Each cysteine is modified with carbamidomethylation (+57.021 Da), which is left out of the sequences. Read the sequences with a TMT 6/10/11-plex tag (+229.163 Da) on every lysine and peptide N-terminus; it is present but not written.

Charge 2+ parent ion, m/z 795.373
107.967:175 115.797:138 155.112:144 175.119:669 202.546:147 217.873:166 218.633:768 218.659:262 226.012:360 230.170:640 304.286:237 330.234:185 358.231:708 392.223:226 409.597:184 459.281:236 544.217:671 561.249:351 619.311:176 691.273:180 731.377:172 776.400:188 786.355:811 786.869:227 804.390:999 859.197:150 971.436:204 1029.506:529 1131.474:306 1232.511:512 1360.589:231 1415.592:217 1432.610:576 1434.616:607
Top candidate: QTCGQPQPCER
Confidence in the match: firm
Calculated mass: 1588.7289 Da | Matched intensity: 60% | Observed mass: 1588.731 Da | Order taken from the database: G4-Q5, P6-Q7, P8-E10
What each peak is:
ion	m/z
y1	175.119
y4	561.249
y6	786.355
y8	971.436
y9	1131.474
y10	1232.511
b1	358.231
b2	459.281
b3	619.311
b5	804.390
b7	1029.506
y4-17	544.217
a1	330.234
a5	776.400
p-17^2	786.869
tag ion	230.170

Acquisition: Organism(s): Rattus norvegicus. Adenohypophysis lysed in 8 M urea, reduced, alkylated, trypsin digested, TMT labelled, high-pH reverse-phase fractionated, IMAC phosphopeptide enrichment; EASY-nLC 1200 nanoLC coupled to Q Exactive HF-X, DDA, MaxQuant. Recorded for this sample: material: adenohypophysis; multiplexed conditions: negative control and GnRH (gonadorelin) treated. Digestion protease: trypsin. Ions fragmented via HCD.